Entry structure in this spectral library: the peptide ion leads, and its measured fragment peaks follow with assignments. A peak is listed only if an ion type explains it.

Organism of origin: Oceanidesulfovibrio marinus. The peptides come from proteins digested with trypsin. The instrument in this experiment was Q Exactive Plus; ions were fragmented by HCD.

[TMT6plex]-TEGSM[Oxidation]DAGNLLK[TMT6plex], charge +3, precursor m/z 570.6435
'230.1700' '42' intact tag
'376.2750' '100' y1
'489.3592' '86' y2
'586.3029' '11' b4-H2O
'602.4434' '18' y3
'604.3140' '16' b4
'773.5071' '14' y5
'866.3751' '21' b6
Reliability: 99%

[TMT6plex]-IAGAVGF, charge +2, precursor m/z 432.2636
'120.0809' '68' imm. F
'157.0971' '3' internal VG
'166.0861' '97' y1
'205.0970' '3' y2-H2O
'223.1075' '59' y2
'230.1700' '9' intact tag
'315.2590' '7' a1
'322.1761' '1' y3
'343.2537' '13' b1
'414.2913' '6' b2
'423.2582' '2' precursor-H2O++
'471.3122' '27' b3
'514.3547' '21' a4
'542.3494' '100' b4
'613.4233' '10' a5
'641.4178' '26' b5
'698.4382' '13' b6
Reliability: 99%

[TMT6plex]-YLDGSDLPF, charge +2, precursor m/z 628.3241
'120.0808' '5' imm. F
'136.0757' '11' imm. Y
'166.0862' '2' y1
'229.1182' '6' internal LD
'230.1701' '15' intact tag
'263.1388' '100' y2
'365.2376' '2' a1
'393.2327' '7' b1
'506.3167' '4' b2
'621.3446' '11' b3
'678.3667' '2' b4
'765.3975' '2' b5
'880.4250' '57' b6
'965.5146' '4' a7
'993.5101' '13' b7
Reliability: 99%